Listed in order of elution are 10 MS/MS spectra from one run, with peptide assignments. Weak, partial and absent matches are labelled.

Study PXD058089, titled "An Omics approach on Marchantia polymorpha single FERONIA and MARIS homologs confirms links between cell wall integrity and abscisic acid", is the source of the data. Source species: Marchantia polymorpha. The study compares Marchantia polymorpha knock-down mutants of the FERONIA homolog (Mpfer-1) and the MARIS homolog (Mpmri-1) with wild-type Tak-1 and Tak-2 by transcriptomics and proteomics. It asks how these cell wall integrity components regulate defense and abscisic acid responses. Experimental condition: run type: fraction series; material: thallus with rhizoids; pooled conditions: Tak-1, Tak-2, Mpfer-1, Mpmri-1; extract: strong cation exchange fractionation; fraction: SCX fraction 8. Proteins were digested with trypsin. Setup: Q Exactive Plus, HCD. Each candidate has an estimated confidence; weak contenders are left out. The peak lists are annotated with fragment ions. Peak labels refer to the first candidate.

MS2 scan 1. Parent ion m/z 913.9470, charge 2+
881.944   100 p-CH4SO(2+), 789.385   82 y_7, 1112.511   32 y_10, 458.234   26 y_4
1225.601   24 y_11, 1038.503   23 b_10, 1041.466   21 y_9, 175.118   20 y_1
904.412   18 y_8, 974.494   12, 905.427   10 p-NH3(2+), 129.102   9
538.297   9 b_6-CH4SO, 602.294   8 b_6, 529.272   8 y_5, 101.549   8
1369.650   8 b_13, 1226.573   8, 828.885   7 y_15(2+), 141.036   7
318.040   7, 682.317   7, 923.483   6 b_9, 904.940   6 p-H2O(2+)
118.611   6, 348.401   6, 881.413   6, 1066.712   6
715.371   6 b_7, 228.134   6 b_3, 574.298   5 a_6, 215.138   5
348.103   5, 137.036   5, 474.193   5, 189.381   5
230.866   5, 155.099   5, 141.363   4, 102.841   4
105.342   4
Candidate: GLGM(ox)QVIAHDPYAPADR
Confidence: confident
Elemental formula: C79H123N23O25S | Calculated mass: 1825.8781 Da | Precursor mass error: +0.7 ppm | Explained intensity: 77% | Neutral mass: 1825.879 Da

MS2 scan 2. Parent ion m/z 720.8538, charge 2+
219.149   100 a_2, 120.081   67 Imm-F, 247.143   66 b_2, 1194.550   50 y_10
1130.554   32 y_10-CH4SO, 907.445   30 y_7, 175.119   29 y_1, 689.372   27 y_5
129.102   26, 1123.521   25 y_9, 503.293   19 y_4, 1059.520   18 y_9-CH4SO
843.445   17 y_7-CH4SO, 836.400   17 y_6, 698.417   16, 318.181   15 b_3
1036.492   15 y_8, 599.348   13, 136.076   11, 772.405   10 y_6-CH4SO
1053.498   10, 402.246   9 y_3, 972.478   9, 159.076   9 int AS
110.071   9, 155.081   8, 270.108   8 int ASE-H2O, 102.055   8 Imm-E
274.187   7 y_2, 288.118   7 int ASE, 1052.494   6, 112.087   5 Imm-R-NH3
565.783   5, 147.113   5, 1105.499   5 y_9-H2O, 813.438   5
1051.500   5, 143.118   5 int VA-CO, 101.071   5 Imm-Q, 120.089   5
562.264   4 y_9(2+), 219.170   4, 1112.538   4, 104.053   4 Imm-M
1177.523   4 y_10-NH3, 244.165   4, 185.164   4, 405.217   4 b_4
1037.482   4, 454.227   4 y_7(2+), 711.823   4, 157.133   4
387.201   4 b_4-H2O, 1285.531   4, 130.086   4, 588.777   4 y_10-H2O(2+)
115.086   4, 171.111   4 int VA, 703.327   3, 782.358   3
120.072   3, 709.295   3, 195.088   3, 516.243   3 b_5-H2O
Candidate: FVASEAM(ox)WTQVR
Confidence: confident
Elemental formula: C64H97N17O19S | Calculated mass: 1439.6867 Da | Precursor mass error: +4.4 ppm | Explained intensity: 77% | Neutral mass: 1439.693 Da

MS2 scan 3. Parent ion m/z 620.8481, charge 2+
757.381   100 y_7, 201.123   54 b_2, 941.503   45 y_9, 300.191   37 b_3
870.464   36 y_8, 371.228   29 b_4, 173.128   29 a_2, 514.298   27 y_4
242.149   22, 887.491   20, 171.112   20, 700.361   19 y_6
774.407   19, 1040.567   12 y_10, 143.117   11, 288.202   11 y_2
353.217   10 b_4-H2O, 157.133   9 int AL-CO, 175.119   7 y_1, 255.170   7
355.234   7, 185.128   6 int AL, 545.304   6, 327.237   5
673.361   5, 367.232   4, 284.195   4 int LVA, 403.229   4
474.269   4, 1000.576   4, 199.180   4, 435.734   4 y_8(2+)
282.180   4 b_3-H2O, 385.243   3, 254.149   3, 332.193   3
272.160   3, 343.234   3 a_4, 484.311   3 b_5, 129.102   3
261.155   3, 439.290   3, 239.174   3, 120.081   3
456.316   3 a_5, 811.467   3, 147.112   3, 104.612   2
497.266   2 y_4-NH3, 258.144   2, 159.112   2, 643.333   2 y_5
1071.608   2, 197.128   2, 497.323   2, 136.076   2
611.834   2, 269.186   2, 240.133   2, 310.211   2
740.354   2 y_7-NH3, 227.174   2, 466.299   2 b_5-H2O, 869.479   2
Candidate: SLVALGGEPEIR
Confidence: confident
Elemental formula: C54H93N15O18 | Calculated mass: 1239.6823 Da | Precursor mass error: -0.5 ppm | Explained intensity: 70% | Neutral mass: 1239.682 Da
Likely interfering peptide: GLAILTQAAAAGGK (2+), giving y_1 147.112, b_2 171.112, b_3 242.149, y_3 261.155, y_4 332.193, b_4 355.234, y_5 403.229, y_6 474.269, y_7 545.304, y_8 673.361, y_9 774.407, y_10 887.491, y_11 1000.576, y_12 1071.608

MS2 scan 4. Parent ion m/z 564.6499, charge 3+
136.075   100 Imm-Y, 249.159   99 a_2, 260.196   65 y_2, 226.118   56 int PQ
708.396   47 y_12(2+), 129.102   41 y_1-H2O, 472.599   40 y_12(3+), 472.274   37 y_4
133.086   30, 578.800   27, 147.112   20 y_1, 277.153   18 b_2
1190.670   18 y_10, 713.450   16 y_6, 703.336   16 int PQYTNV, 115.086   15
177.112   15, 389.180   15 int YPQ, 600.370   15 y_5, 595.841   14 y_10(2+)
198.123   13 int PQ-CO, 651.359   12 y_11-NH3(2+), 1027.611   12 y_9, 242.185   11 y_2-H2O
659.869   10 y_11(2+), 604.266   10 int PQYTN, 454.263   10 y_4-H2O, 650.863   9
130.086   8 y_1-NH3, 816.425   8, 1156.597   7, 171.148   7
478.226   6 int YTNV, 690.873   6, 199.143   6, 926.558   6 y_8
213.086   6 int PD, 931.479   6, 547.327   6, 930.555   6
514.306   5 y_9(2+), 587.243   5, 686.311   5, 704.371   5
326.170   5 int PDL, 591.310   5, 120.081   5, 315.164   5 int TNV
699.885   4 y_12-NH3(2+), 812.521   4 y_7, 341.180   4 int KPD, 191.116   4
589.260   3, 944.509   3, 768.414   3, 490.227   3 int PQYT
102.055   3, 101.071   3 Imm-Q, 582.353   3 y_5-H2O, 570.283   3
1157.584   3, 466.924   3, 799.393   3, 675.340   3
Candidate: LYPQYTNVLKPDLK
Confidence: confident
Elemental formula: C80H126N18O22 | Calculated mass: 1690.9294 Da | Precursor mass error: -0.9 ppm | Explained intensity: 79% | Neutral mass: 1690.928 Da

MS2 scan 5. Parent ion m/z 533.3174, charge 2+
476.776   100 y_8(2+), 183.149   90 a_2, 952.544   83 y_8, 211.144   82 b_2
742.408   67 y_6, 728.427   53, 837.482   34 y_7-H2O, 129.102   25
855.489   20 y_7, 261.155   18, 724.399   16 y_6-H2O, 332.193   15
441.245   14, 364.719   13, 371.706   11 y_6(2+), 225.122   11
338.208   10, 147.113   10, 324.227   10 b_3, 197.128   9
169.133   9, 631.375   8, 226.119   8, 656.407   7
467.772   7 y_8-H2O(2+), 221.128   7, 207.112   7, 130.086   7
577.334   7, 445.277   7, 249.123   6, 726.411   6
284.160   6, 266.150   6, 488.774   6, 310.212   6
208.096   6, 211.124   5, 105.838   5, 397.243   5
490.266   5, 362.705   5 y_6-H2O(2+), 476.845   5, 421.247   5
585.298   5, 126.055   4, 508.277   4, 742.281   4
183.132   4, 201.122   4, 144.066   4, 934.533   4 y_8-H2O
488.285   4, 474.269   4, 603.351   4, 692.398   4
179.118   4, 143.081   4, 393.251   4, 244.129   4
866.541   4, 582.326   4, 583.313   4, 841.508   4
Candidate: LPLLPEEVR
Confidence: possible
Neutral mass: 1064.620 Da

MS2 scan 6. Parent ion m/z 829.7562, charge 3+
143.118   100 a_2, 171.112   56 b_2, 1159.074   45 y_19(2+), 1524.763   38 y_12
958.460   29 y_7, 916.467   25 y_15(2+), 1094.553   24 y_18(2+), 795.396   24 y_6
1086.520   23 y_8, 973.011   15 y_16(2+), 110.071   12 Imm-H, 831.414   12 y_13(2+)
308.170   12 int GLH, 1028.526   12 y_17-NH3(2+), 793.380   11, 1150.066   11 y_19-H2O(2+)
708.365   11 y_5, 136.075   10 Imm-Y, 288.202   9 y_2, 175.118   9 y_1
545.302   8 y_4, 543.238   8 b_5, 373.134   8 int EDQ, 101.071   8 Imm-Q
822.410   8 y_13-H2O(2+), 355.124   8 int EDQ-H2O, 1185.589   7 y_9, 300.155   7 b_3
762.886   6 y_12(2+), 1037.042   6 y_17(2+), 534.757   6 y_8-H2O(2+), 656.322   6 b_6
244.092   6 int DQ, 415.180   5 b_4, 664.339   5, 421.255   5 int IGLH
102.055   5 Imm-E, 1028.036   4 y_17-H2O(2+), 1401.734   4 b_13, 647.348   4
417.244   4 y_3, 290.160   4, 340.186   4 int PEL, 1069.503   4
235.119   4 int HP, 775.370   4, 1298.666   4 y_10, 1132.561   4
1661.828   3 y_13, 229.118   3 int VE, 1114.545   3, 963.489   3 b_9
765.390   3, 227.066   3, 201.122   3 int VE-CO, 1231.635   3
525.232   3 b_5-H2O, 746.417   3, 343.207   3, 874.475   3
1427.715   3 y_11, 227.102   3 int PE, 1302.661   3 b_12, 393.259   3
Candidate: AVEDQIGLHPELVQYSYQELR
Confidence: confident
Elemental formula: C111H171N29O36 | Calculated mass: 2486.2442 Da | Precursor mass error: +1.1 ppm | Explained intensity: 91% | Neutral mass: 2486.247 Da

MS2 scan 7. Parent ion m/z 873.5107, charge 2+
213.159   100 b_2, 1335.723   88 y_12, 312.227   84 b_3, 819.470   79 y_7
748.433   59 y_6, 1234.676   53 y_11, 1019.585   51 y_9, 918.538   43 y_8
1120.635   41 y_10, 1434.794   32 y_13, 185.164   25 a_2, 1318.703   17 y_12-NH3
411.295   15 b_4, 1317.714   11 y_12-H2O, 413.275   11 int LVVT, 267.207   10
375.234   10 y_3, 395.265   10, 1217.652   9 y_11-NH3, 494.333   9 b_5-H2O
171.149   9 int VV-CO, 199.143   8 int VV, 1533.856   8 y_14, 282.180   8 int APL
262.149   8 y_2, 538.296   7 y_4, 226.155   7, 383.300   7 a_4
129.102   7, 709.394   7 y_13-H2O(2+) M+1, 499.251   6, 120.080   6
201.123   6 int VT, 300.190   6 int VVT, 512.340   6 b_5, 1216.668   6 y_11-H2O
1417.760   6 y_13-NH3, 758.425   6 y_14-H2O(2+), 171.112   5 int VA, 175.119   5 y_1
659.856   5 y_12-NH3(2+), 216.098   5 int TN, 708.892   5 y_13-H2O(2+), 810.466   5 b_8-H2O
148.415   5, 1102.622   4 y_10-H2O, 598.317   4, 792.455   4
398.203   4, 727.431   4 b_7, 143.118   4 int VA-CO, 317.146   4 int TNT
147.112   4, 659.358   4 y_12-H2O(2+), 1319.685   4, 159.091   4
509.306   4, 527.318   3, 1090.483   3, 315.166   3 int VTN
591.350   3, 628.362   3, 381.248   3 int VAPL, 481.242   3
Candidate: VLVVTNTTVAPLYLSR
Confidence: confident
Elemental formula: C80H136N20O23 | Calculated mass: 1745.0087 Da | Precursor mass error: -1.1 ppm | Explained intensity: 90% | Neutral mass: 1745.007 Da

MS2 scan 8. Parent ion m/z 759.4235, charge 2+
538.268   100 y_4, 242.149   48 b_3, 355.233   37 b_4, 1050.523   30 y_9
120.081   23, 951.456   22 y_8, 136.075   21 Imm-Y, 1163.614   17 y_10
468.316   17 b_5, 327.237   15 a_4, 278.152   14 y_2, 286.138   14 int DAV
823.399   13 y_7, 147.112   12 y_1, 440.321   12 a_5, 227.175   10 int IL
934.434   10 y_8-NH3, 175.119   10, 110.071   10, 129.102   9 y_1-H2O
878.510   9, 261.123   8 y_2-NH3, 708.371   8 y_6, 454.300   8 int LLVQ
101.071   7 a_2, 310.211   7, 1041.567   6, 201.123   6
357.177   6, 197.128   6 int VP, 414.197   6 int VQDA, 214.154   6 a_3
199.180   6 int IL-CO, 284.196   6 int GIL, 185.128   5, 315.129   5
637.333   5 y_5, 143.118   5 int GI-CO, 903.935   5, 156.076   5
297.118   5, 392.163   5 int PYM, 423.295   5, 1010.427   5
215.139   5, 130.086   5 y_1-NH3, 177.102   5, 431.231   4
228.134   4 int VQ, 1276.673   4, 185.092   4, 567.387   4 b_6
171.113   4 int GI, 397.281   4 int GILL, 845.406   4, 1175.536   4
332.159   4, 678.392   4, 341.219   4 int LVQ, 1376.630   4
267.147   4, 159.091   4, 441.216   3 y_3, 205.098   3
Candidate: AGILLVQDAVPYMK
Confidence: confident
Elemental formula: C70H116N16O19S | Calculated mass: 1516.8323 Da | Precursor mass error: +0.1 ppm | Explained intensity: 76% | Neutral mass: 1516.832 Da
Likely interfering peptide: EANYYTVLFGVSR (2+), giving y_1 175.119, b_3 315.129, y_6 678.392, y_8 878.510, y_9 1041.567

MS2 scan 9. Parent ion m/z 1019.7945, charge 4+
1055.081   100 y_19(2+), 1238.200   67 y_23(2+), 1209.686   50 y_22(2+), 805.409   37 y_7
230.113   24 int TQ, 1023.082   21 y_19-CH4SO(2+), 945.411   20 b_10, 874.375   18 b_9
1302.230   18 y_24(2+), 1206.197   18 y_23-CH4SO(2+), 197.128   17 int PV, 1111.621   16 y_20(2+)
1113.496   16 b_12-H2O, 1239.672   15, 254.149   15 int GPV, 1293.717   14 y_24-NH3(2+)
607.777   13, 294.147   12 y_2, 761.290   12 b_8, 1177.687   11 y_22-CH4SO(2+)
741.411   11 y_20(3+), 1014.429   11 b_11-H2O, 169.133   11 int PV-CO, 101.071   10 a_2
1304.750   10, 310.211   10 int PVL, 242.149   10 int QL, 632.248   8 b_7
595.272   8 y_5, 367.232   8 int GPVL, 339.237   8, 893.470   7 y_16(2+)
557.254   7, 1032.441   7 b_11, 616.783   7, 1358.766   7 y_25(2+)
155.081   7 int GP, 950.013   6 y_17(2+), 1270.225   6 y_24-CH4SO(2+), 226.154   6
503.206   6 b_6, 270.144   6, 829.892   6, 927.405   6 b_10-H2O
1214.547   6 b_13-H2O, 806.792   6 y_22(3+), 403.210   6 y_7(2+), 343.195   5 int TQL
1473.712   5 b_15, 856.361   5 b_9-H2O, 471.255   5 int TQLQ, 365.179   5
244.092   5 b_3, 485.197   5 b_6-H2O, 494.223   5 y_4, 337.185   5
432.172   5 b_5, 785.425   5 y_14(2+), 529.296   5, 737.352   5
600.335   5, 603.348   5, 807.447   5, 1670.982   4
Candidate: AGDSTAEELASVTQLQGPVLPIISERPAVELVPITAEM(ox)K
Confidence: confident
Elemental formula: C178H299N45O61S | Calculated mass: 4075.1399 Da | Precursor mass error: +2.2 ppm | Explained intensity: 86% | Neutral mass: 4075.149 Da

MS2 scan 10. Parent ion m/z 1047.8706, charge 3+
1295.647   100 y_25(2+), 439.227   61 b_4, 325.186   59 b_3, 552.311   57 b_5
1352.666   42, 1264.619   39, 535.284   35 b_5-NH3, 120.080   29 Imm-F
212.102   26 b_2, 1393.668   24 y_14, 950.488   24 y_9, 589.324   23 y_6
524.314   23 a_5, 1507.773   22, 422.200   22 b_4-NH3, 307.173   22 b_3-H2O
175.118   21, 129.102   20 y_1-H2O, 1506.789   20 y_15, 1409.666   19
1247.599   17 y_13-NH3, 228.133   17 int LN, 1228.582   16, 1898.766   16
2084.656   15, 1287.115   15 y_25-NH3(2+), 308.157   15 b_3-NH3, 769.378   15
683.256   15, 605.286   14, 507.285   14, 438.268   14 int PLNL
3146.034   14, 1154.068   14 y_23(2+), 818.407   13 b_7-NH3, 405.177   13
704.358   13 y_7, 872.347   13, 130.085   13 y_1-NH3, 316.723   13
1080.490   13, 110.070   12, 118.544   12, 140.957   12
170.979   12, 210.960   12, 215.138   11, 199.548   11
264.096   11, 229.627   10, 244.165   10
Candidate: NPLNLPWGEMGVDLVIEGTGVFVDKEGAGK
Confidence: probable
Elemental formula: C141H221N35O44S | Calculated mass: 3140.5852 Da | Precursor mass error: +1.5 ppm | Explained intensity: 61% | Neutral mass: 3140.590 Da